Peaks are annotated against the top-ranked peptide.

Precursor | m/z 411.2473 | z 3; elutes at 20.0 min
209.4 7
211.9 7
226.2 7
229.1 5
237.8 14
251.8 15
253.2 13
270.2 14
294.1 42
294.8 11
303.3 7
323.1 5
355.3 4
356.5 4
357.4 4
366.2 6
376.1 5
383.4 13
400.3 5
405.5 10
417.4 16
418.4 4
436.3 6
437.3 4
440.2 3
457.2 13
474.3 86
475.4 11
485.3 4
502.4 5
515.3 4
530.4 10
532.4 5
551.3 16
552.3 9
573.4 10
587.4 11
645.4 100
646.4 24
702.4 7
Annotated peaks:
| m/z | ion |
|---|---|
| 303.3 | y2+ +KR |
| 417.4 | y3+ +N |
| 474.3 | y4+ +G |
| 237.8 | y4++ |
| 587.4 | y5+ +L |
| 294.1 | y5++ |
| 702.4 | y6+ +D |
| 270.2 | b2+ +IR |
| 383.4 | b3+ +I |
| 530.4 | b4+ +F |
| 645.4 | b5+ +D |
| 323.1 | b5++ |
| 400.3 | y3-NH3+ |
| 253.2 | b2-NH3+ |
| 355.3 | a3+ |
| 502.4 | a4+ |
| 405.5 | parent-H2O+++ |
| 418.4 | y3+ iso1 |
| 475.4 | y4+ iso1 |
| 646.4 | b5+ iso1 |
Shortlist:
1. IRIFDLGNKR - 0.99
Modified residues: none
Molecular formula: C55H94N18O14
Matched intensity: 73%
Backbone bonds with an ion: 7 of 9
Protein's organism: Caenorhabditis elegans

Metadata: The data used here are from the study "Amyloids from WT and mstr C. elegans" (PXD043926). Biological source: Caenorhabditis elegans. The study profiles the amyloid proteome of Caenorhabditis elegans, comparing wild-type (N2) worms with an mstr strain. Amyloids were enriched from young adult worms and analysed by bottom-up proteomics. Sample conditions: strain: N2; genotype: wild type; material: whole worms; time: young adult; extract: amyloid enrichment (water-recovered, NaCl-precipitated insoluble fraction). Proteolysis was carried out with trypsin. Instrument: Orbitrap Fusion Lumos; fragmentation: HCD. The fragment scans are low resolution (about ±0.5 m/z).